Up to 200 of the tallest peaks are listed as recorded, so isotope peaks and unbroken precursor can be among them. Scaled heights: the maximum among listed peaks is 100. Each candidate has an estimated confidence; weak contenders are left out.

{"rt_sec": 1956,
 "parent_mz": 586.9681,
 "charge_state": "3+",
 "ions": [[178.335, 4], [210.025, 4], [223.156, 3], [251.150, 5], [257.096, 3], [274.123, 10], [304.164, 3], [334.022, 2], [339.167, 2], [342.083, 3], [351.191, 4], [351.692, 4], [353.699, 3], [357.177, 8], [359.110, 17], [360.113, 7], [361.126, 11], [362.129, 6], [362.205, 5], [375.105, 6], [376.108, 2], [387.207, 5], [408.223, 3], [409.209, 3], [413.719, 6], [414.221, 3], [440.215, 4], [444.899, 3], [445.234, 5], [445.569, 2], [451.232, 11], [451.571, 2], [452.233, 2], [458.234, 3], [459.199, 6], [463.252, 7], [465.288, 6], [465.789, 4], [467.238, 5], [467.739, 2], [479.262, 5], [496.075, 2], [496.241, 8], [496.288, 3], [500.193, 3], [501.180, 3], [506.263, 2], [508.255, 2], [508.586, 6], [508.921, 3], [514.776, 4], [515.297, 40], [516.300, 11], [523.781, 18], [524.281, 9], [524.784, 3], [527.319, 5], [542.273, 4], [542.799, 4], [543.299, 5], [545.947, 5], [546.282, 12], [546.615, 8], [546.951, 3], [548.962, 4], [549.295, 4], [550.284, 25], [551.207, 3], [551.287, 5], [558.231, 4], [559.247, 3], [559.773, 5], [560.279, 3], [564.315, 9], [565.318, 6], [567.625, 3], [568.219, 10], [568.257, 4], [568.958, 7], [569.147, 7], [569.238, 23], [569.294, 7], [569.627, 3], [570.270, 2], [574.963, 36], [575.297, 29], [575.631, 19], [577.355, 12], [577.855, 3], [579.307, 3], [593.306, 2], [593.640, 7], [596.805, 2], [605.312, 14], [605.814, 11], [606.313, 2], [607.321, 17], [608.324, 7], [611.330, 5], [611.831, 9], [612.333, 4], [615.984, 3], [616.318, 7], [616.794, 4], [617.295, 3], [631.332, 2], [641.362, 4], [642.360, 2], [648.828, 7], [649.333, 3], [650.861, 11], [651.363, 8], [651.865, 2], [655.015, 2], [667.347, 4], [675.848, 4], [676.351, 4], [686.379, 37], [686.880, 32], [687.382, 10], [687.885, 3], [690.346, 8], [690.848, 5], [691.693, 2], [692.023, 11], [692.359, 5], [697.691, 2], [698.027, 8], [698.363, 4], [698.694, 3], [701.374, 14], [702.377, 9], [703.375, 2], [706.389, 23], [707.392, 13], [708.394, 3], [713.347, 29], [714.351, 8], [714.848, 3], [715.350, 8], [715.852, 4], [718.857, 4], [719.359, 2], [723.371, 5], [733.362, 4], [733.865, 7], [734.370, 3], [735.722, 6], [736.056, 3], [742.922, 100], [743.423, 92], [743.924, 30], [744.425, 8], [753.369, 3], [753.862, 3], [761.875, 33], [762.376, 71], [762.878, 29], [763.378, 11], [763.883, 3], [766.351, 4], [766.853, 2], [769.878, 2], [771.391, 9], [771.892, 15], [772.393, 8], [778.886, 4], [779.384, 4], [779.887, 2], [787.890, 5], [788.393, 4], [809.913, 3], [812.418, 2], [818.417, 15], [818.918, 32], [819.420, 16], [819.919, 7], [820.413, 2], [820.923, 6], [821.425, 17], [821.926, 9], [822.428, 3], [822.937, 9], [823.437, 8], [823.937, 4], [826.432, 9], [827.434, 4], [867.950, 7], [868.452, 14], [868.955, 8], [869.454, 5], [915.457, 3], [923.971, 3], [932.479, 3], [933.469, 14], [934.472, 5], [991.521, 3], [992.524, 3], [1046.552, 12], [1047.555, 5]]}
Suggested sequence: ALTQLNYELYSTGGTK (90%)
Chemical formula: C78H123N19O27
Calculated monoisotopic mass: 1757.8836 Da
Mass error: -0.6 ppm
Explained intensity: 11%
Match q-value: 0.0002
From protein: Bifunctional purine biosynthesis protein PurH (purH, P67543)
Species: Staphylococcus aureus
Explained peaks: 357.177 [y7^2]; 362.205 [y4]; 413.719 [y8^2]; 414.221 [y8^2+i]; 463.252 [y5]; 527.319 [b5]; 550.284 [y6]; 551.287 [y6+i]; 559.773 [y10^2]; 560.279 [y10^2+i]; 616.794 [y11^2]; 617.295 [y11^2+i]; 641.362 [b6]; 642.360 [b6+i]; 713.347 [y7]; 714.351 [y7+i]; 778.886 [y14-H2O^2]; 779.384 [y14-H2O^2+i]; 779.887 [y14-H2O^2+2i]; 787.890 [y14^2]; 788.393 [y14^2+i]; 826.432 [y8]; 827.434 [y8+i]; 915.457 [b8-H2O]; 933.469 [b8]; 934.472 [b8+i]; 1046.552 [b9]; 1047.555 [b9+i]

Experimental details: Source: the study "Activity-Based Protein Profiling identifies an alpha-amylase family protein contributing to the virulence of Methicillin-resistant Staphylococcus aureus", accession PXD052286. The sample analysed here came from Staphylococcus aureus. Conditions of this sample: strain: USA300 JE2; material: cells; medium: tryptic soy agar with 100 mM MgCl2; time: 24 h growth; extract: streptavidin enrichment of probe-labelled proteins. The protease used was trypsin. Fragmentation by CID; spectra measured on LTQ Orbitrap.